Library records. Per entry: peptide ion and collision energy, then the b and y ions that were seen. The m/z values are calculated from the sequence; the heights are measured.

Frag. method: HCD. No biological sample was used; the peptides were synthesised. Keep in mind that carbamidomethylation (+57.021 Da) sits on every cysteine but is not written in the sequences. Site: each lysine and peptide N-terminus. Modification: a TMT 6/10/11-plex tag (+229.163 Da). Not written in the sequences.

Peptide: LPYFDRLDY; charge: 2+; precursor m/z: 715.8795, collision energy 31
<peaks>
mz = 182.081 | h = 20 | id = y1
mz = 297.108 | h = 30 | id = y2
mz = 343.254 | h = 509 | id = b1
mz = 511.287 | h = 100 | id = b6++
mz = 544.756 | h = 30 | id = y8++
mz = 566.293 | h = 170 | id = y4
mz = 567.829 | h = 30 | id = b7++
mz = 603.370 | h = 80 | id = b3
mz = 625.343 | h = 599 | id = b8++
mz = 681.320 | h = 10 | id = y5
mz = 750.439 | h = 60 | id = b4
mz = 828.389 | h = 40 | id = y6
mz = 865.466 | h = 150 | id = b5
mz = 991.452 | h = 30 | id = y7
mz = 1088.505 | h = 999 | id = y8
</peaks>

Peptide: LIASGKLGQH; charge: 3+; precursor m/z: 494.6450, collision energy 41
<peaks>
mz = 156.077 | h = 999 | id = y1
mz = 284.135 | h = 10 | id = y2
mz = 341.157 | h = 40 | id = y3
mz = 343.254 | h = 310 | id = b1
mz = 454.241 | h = 20 | id = y4
mz = 456.338 | h = 200 | id = b2
mz = 514.847 | h = 470 | id = b6++
mz = 527.375 | h = 120 | id = b3
mz = 571.389 | h = 130 | id = b7++
mz = 599.900 | h = 210 | id = b8++
mz = 614.407 | h = 40 | id = b4
mz = 663.929 | h = 90 | id = b9++
mz = 671.429 | h = 30 | id = b5
mz = 1026.589 | h = 10 | id = y8
</peaks>

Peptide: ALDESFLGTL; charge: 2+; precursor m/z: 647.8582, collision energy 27
<peaks>
mz = 132.102 | h = 80 | id = y1
mz = 233.150 | h = 230 | id = y2
mz = 290.171 | h = 140 | id = y3
mz = 403.255 | h = 40 | id = y4
mz = 529.318 | h = 70 | id = b3
mz = 658.361 | h = 60 | id = b4
mz = 745.393 | h = 330 | id = b5
mz = 892.461 | h = 999 | id = b6
mz = 1005.545 | h = 569 | id = b7
mz = 1062.567 | h = 280 | id = b8
</peaks>